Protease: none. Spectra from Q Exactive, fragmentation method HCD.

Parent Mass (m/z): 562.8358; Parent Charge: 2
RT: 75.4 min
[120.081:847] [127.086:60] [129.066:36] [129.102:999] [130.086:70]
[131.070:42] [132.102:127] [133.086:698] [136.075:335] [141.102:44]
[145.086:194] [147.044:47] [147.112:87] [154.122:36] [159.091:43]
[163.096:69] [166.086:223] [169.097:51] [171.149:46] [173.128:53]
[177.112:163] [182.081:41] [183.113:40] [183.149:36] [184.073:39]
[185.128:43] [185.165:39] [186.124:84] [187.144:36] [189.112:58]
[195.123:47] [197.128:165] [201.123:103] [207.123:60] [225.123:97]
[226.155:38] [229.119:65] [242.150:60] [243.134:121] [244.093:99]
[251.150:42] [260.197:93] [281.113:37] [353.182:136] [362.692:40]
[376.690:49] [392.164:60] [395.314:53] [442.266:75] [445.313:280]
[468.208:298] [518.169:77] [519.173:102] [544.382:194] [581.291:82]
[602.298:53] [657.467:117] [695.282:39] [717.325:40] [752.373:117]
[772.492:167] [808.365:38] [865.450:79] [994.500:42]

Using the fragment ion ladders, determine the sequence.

Precursor at m/z 562.8358 and 2+, hence neutral mass 1123.657 Da.

We read the y series from the C-terminus, starting from water plus a proton (19.018):
y1 147.112: +128.094 = K
y2 260.197: +113.085 = L/I
y4 445.313: +185.116 = perhaps G + K (order unknown)
y5 544.382: +99.069 = V
y6 657.467: +113.085 = L/I
y7 772.492: +115.025 = D
How far from the last y ion to MH+? 352.17 = a stretch that the mass alone does not identify

Series: b; read from: N-terminus; start: a proton (1.007):
b ion 225.123: +224.116 = a stretch that the mass alone does not identify
b ion 353.182: +128.059 = Q
b ion 468.208: +115.026 = D
b ion 581.291: +113.083 = L/I

What the steps support is <224.116>QDLV<185.116>LK; they leave the rest open. Leu and Ile weigh the same, so both are written L.

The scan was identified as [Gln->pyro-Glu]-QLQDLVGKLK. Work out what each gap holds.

The gap of 224.116 is [Gln->pyro-Glu]-QL, calculated 224.116.
The gap of 185.116 is GK, calculated 185.116.
Calculated mass 1123.660 Da; observed 1123.657 Da.

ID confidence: secure, 99%
Ion assignments: 129.102: y1-H2O+ | 130.086: y1-NH3+ | 147.112: y1+ | 197.128: a2+ | 225.123: b2+ | 260.197: y2+ | 353.182: b3+ | 442.266: y8-NH3++ | 445.313: y4+ | 468.208: b4+ | 544.382: y5+ | 581.291: b5+ | 657.467: y6+ | 772.492: y7+